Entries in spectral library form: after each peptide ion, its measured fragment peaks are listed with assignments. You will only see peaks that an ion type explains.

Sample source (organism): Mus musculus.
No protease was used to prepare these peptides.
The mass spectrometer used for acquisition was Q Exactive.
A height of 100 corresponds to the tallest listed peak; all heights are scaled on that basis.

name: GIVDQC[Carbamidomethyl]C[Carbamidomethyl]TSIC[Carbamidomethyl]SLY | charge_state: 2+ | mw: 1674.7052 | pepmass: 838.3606
| ProductMz | Int. | Annotation |
| :-: | :-: | :-: |
| 133.043 | 62.4 | immonium C(cam) |
| 136.076 | 79.8 | immonium Y |
| 143.118 | 50.9 | a2 |
| 171.112 | 75.4 | b2 |
| 182.081 | 62.4 | y1 |
| 270.182 | 36.2 | b3 |
| 295.165 | 48.7 | y2 |
| 382.200 | 11.3 | y3 |
| 385.208 | 15.2 | b4 |
| 513.272 | 18.0 | b5 |
| 542.227 | 22.7 | y4 |
| 673.307 | 21.2 | b6 |
| 934.364 | 17.1 | b8 |
| 1003.386 | 100.0 | b9-H2O |
| 1021.404 | 58.6 | b9 |
| 1116.490 | 40.8 | b10-H2O |
| 1117.469 | 12.0 | b10-NH3 |
| 1134.493 | 25.8 | b10 |
| 1363.545 | 14.9 | b12-H2O |
Probability: 99%

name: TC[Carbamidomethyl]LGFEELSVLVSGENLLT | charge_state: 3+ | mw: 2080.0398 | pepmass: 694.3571
| ProductMz | Int. | Annotation |
| :-: | :-: | :-: |
| 102.055 | 29.9 | y1-H2O |
| 120.066 | 50.6 | y1 |
| 215.138 | 14.3 | y2-H2O |
| 233.148 | 32.0 | y2 |
| 262.085 | 43.3 | b2 |
| 274.103 | 14.8 | int. SGE |
| 300.191 | 9.6 | int. LSV |
| 301.114 | 24.0 | int. GEN |
| 341.215 | 9.3 | int. NLL |
| 375.168 | 13.9 | b3 |
| 388.145 | 25.3 | int. SGEN |
| 414.195 | 13.8 | int. GENL |
| 432.189 | 9.3 | b4 |
| 579.260 | 17.1 | b5 |
| 628.333 | 9.0 | y6-H2O |
| 708.300 | 18.7 | b6 |
| 715.361 | 11.9 | y7-H2O |
| 716.351 | 10.0 | y7-NH3 |
| 819.323 | 13.2 | b7-H2O |
| 837.339 | 55.5 | b7 |
| 950.420 | 12.0 | b8 |
| 1019.450 | 100.0 | b9-H2O |
| 1037.460 | 30.6 | b9 |
| 1118.520 | 95.4 | b10-H2O |
| 1136.524 | 31.7 | b10 |
| 1249.621 | 21.9 | b11 |
Probability: 99%

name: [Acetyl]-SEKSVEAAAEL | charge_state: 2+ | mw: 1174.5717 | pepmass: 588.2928
| ProductMz | Int. | Annotation |
| :-: | :-: | :-: |
| 102.055 | 56.2 | a1 |
| 130.050 | 18.4 | b1 |
| 132.102 | 45.3 | y1 |
| 243.133 | 93.8 | y2-H2O |
| 261.143 | 14.0 | y2 |
| 272.124 | 9.5 | int. EAA |
| 332.179 | 7.2 | y3 |
| 555.273 | 9.5 | b5-H2O |
| 573.285 | 7.6 | b5 |
| 702.326 | 17.0 | b6 |
| 755.354 | 10.3 | b7-H2O |
| 773.363 | 87.9 | b7 |
| 816.402 | 7.5 | a8 |
| 826.395 | 18.1 | b8-H2O |
| 844.399 | 100.0 | b8 |
| 897.431 | 18.6 | b9-H2O |
| 915.440 | 76.9 | b9 |
| 1044.478 | 16.9 | b10 |
Probability: 99%